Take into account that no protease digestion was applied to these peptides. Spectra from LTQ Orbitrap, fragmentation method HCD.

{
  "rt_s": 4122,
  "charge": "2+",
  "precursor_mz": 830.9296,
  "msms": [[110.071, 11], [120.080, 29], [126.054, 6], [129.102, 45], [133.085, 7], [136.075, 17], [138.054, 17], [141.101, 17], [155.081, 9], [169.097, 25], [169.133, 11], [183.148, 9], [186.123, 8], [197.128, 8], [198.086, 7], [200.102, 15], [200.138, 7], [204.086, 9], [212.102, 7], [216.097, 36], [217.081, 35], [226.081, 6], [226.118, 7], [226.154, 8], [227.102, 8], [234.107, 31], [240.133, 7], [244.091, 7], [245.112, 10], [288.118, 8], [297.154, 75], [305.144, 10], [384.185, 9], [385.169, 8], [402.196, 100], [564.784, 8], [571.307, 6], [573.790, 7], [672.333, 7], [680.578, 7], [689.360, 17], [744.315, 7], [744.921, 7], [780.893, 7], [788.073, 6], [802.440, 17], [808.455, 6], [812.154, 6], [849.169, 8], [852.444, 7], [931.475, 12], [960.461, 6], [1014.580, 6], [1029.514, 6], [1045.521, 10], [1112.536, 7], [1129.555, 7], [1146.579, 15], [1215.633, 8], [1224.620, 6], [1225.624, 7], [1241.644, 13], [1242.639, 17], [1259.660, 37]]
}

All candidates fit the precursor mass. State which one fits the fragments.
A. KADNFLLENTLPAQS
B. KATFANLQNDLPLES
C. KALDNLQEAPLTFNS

(A)

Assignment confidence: 99%
Matched peaks:
234.107 y2
305.144 y3
402.196 y4
200.138 b2
689.360 b6
802.440 b7
931.475 b8
1045.521 b9
1146.579 b10
573.790 b10(2+)
1259.660 b11
216.097 y2-18
217.081 y2-17
288.118 y3-17
384.185 y4-18
385.169 y4-17
1215.633 y11-17
297.154 b3-18
672.333 b6-17
1129.555 b10-17
564.784 b10-18(2+)
1241.644 b11-18
1242.639 b11-17
141.101 internal PA-28
169.097 internal PA
200.102 internal AQ
226.081 internal EN-18
244.091 internal EN
120.080 imm(F)